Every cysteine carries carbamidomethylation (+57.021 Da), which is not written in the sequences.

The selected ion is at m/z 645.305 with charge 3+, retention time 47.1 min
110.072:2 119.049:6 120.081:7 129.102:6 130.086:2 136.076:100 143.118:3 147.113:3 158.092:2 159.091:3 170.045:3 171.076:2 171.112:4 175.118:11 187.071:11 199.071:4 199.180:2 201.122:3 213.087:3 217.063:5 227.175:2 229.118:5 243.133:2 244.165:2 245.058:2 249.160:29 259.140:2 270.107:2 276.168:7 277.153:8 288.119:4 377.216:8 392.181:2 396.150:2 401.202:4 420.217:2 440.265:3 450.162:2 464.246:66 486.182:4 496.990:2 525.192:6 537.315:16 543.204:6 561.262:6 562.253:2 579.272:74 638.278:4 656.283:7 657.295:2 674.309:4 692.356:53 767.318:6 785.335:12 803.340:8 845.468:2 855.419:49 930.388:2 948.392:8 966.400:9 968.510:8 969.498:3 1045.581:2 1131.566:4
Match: ESGETGLEYLYLDSTTR
Confidence: confident
Modified residues: none
Molecular formula: C83H128N20O33
Calculated monoisotopic mass: 1932.8953 Da
Backbone bonds with an ion: 9 of 16
Source protein: Deoxyribonuclease-2-beta (DNASE2B, Q8WZ79)
Position in protein: 55-71
Taxon: Homo sapiens
Precursor neutral mass: 1932.893 Da
Stretches of unproven order: E1-E8
Annotation: Imm-Y at 136.076; y5 at 579.272; y4 at 464.246; y6 at 692.356; y7 at 855.419; internal-YL-CO at 249.160; b8-H2O at 785.335; y1 at 175.118; internal-GE at 187.071; b9 at 966.400; y8 at 968.510; y3 at 377.216; b8 at 803.340; b9-H2O at 948.392; internal-YL at 277.153; y2 at 276.168; b7-H2O at 656.283; b6-H2O at 543.204; y5-H2O at 561.262; internal-LD at 229.118; internal-ETGL at 401.202; b5-H2O at 486.182; y9 at 1131.566; b2-H2O at 199.071; internal-GET at 288.119; internal-GL at 171.112; internal-GL-CO at 143.118; internal-LD-CO at 201.122; y2-NH3 at 259.140; y1-NH3 at 158.092; internal-GET-H2O at 270.107; internal-LE at 243.133; internal-YLD at 392.181

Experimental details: Sample species: Homo sapiens. The sample was digested using trypsin. Precursor fragmentation: HCD.